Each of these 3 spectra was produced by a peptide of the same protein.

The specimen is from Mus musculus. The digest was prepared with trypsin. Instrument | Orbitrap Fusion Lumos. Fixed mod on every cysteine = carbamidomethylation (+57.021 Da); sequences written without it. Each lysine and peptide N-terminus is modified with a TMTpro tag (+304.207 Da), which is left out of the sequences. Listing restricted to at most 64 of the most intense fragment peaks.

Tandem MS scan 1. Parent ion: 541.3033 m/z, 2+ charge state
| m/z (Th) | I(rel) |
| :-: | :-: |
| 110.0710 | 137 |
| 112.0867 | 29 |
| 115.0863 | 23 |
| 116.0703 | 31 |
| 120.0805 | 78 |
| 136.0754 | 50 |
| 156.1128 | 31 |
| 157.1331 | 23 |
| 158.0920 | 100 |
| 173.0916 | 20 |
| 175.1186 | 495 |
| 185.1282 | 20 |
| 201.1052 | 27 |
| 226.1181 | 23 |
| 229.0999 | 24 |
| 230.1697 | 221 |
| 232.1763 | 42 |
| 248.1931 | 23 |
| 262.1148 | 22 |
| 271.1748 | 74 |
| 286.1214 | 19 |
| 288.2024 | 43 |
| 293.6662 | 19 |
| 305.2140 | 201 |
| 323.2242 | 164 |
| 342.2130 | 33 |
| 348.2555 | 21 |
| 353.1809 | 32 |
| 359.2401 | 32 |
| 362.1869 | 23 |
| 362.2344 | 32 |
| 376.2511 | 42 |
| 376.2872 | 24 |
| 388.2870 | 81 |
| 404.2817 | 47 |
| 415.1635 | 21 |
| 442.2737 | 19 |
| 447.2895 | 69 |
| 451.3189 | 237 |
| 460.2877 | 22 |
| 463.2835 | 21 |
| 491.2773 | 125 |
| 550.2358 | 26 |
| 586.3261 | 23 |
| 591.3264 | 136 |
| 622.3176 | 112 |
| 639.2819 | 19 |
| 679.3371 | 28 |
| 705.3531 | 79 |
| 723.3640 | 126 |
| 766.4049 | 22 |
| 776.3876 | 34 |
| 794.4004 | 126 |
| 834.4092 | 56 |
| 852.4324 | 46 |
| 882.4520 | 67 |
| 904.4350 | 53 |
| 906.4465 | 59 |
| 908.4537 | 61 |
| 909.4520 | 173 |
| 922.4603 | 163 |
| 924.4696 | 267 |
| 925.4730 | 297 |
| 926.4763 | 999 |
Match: GEMTALR
Match confidence: secure, 99%
Could also be: nothing close
Peaks accounted for: 112.0867 -> immonium R-NH3 | 158.0920 -> y1-NH3 | 175.1186 -> y1 | 271.1748 -> y2-NH3 | 288.2024 -> y2 | 305.2140 -> tag ion | 342.2130 -> y3-NH3 | 359.2401 -> y3 | 362.2344 -> b1 | 442.2737 -> y4-H2O | 460.2877 -> y4 | 463.2835 -> a2 | 491.2773 -> b2 | 591.3264 -> y5 | 622.3176 -> b3 | 705.3531 -> b4-H2O | 723.3640 -> b4 | 766.4049 -> a5 | 776.3876 -> b5-H2O | 794.4004 -> b5

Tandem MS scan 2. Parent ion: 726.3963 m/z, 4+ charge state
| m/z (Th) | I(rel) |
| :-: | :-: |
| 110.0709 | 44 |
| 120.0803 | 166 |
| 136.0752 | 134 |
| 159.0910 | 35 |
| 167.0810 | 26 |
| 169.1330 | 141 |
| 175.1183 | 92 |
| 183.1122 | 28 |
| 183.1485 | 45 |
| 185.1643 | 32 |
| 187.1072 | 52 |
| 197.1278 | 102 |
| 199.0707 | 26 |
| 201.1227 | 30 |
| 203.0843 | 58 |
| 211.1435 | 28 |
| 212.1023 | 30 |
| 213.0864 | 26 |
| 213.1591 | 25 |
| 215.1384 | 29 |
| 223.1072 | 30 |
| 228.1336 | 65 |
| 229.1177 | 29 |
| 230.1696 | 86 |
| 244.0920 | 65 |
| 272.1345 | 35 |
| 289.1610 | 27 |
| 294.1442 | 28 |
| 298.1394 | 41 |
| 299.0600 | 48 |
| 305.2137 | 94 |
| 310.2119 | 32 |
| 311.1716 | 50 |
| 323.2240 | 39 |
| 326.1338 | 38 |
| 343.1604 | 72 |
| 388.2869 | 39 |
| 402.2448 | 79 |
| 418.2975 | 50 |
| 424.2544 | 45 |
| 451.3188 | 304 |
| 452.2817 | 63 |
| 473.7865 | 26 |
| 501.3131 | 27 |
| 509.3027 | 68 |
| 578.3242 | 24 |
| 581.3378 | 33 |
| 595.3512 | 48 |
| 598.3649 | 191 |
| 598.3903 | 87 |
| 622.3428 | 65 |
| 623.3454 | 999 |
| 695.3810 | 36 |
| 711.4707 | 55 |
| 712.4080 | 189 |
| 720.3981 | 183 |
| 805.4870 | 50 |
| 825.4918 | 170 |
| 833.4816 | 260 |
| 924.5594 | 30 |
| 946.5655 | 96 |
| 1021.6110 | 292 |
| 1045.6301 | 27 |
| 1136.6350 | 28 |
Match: FGNPLLVQDVESYDPVLNPVLNR
Match confidence: secure, 99%
Could also be: nothing close
Peaks accounted for: 120.0803 -> immonium F | 136.0752 -> immonium Y | 169.1330 -> int PV-CO | 175.1183 -> y1 | 183.1485 -> int PL-CO | 185.1643 -> int LV-CO | 197.1278 -> int PV | 201.1227 -> int VE-CO | 211.1435 -> int PL | 212.1023 -> int NP | 213.0864 -> int DP | 213.1591 -> int LV | 228.1336 -> int VQ | 229.1177 -> int VE | 244.0920 -> int QD | 272.1345 -> y2-NH3 | 289.1610 -> y2 | 305.2137 -> tag ion | 310.2119 -> int PVL | 311.1716 -> int NPV | 343.1604 -> int VQD | 402.2448 -> y3 | 424.2544 -> int PVLN | 452.2817 -> b1 | 501.3131 -> y4 | 509.3027 -> b2 | 581.3378 -> y5-NH3 | 595.3512 -> a3 | 598.3649 -> y5 | 623.3454 -> b3 | 695.3810 -> y6-NH3 | 712.4080 -> y6 | 720.3981 -> b4 | 805.4870 -> a5 | 825.4918 -> y7 | 833.4816 -> b5 | 924.5594 -> y8 | 946.5655 -> b6 | 1021.6110 -> y9 | 1045.6301 -> b7 | 1136.6350 -> y10

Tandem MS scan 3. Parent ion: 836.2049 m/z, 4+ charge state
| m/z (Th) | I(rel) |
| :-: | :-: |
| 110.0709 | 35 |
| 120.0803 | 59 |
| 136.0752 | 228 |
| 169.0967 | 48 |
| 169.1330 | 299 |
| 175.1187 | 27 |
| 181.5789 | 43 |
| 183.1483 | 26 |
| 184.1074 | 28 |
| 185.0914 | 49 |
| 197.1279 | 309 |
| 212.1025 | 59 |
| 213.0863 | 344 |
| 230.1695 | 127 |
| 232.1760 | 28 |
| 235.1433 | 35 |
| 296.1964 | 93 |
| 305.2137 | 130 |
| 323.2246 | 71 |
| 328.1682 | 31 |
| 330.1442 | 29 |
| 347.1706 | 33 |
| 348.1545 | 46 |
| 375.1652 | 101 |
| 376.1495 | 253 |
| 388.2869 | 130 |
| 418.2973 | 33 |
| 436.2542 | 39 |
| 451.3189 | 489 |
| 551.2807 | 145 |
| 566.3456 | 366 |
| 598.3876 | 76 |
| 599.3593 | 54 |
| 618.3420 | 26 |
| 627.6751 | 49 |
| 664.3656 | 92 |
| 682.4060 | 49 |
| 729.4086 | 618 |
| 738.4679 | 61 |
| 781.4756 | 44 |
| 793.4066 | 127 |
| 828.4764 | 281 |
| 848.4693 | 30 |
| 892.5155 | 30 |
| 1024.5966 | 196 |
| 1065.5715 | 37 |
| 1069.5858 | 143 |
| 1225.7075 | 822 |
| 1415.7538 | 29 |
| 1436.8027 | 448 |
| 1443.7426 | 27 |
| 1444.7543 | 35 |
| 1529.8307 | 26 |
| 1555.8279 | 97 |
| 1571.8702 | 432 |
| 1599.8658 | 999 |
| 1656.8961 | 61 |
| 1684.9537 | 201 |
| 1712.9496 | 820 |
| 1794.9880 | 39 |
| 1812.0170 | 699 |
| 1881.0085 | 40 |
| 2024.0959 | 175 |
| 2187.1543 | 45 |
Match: MDLEKPNYIVPDYMPVVYDK
Match confidence: secure, 99%
Could also be: nothing close
Peaks accounted for: 136.0752 -> immonium Y | 169.1330 -> int VP-CO | 184.1074 -> int PN-CO | 185.0914 -> int PD-CO | 197.1279 -> int VP | 212.1025 -> int PN | 213.0863 -> int PD | 296.1964 -> int PVV | 305.2137 -> tag ion | 328.1682 -> int MPV | 375.1652 -> int PNY | 376.1495 -> int PDY | 436.2542 -> b1 | 451.3189 -> y1 | 551.2807 -> b2 | 566.3456 -> y2 | 664.3656 -> b3 | 729.4086 -> y3 | 793.4066 -> b4 | 828.4764 -> y4 | 848.4693 -> b9-NH3++ | 1024.5966 -> y6 | 1225.7075 -> b5 | 1436.8027 -> b7 | 1571.8702 -> a8 | 1599.8658 -> b8 | 1684.9537 -> a9 | 1712.9496 -> b9 | 1794.9880 -> b10-NH3 | 1812.0170 -> b10 | 2024.0959 -> b12 | 2187.1543 -> b13

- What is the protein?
  Cytoplasmic dynein 1 heavy chain 1 (Dync1h1, Q9JHU4).